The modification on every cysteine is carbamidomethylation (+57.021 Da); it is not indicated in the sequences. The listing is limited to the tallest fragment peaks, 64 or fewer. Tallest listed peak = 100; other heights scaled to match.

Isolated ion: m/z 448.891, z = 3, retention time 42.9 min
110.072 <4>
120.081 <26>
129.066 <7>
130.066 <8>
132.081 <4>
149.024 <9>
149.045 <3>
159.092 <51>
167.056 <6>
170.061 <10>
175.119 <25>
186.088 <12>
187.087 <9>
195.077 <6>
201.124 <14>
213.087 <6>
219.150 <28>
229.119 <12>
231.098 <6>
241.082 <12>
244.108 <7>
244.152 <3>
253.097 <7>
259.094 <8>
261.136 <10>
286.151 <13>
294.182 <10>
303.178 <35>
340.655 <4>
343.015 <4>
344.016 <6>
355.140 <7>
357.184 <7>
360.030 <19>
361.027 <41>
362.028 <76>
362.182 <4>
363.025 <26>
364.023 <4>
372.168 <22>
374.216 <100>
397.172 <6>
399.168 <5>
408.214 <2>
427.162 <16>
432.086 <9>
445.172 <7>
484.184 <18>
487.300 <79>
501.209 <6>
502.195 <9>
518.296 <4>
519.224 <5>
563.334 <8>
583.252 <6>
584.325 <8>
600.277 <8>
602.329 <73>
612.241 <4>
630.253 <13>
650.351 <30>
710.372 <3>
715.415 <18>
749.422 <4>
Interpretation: EEWGQLDLAQR
Confidence: almost certain
Modifications: none; Chemical formula: C58H89N17O20; Theoretical neutral mass: 1343.6470 Da; Explained intensity: 56%; Cleavages seen: 9 of 10; Observed mass: 1343.651 Da; Residues whose order the peaks leave open: none
Peak assignments: y1 = 175.119, y2 = 303.178, y3 = 374.216, y4 = 487.300, y4++ = 244.152, y5 = 602.329, y6 = 715.415, b2 = 259.094, b3 = 445.172, b4 = 502.195, b5 = 630.253, y2-NH3 = 286.151, b2-H2O = 241.082, b3-H2O = 427.162, b4-H2O = 484.184, b5-H2O = 612.241, a2 = 231.098, int GQ = 186.088, int LD-CO = 201.124, int LD = 229.119, int WG = 244.108, int WGQ = 372.168, int EWGQ = 501.209, W immonium = 159.092

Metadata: The origin of the sample is Homo sapiens. Fragmentation was carried out by HCD.